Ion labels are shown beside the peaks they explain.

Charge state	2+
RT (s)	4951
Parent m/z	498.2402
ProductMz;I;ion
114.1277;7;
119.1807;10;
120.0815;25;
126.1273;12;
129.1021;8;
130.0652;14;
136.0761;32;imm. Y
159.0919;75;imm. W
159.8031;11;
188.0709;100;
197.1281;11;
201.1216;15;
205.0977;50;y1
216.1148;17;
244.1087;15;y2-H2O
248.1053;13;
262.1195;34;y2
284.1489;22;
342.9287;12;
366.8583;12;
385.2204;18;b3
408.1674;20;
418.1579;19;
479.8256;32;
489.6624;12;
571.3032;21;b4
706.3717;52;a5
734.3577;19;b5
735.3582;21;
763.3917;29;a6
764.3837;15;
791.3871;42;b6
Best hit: VREWYGW - strong
Mass error: -0.3 ppm
Backbone bonds with an ion: 4 of 6
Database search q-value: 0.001
Species: Arabidopsis thaliana
Termini: one end was not made by the enzyme
Residues whose order the peaks leave open: V1-E3

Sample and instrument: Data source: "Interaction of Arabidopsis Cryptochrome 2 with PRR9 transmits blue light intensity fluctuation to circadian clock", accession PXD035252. Organism of origin: Arabidopsis thaliana. Proteins were proteolysed with trypsin. The peptide ions were fragmented by HCD; the mass spectrometer was Orbitrap Fusion Lumos.